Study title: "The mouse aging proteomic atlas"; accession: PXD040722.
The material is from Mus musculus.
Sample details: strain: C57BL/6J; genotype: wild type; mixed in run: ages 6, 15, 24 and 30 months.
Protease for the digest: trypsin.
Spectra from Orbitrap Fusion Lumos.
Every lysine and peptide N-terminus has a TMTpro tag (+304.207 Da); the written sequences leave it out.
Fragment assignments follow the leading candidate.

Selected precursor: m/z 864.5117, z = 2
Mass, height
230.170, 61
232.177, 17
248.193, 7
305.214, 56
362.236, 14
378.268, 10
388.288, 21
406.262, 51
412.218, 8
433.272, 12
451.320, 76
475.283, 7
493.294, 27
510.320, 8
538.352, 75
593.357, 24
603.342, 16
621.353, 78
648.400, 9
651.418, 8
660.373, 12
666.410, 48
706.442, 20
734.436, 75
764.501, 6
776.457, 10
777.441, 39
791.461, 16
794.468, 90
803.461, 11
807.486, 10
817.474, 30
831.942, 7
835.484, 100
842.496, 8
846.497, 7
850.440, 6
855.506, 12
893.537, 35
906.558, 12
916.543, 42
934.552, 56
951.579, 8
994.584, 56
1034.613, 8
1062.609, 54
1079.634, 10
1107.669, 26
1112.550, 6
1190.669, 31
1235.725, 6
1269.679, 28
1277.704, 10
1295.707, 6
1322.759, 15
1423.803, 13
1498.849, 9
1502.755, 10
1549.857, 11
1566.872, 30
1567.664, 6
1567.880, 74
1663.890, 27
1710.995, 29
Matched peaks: 305.214: cleaved tag | 378.268: a1 | 406.262: b1 | 451.320: y1 | 475.283: b2-H2O | 493.294: b2 | 538.352: y2 | 593.357: a3 | 603.342: b3-H2O | 621.353: b3 | 648.400: y3-H2O | 666.410: y3 | 706.442: a4 | 734.436: b4 | 776.457: y4-H2O | 777.441: y4-NH3 | 794.468: y4 | 807.486: a5 | 817.474: b5-H2O | 835.484: b5 | 855.506: precursor-H2O^2+ | 893.537: y5 | 906.558: a6 | 916.543: b6-H2O | 934.552: b6 | 994.584: y6 | 1034.613: a7 | 1062.609: b7 | 1107.669: y7 | 1190.669: b8 | 1235.725: y8 | 1277.704: b9 | 1322.759: y9
Assignment: TSQLTVQQSK
P(correct): 99%
Mods: only the fixed ones
Formula: C62[13C]14H132N16[15N]4O24
Matched intensity: 71%
Backbone bonds with an ion: 9 of 9
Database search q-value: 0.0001
Taxon: Mus musculus
Order not shown by the fragments: none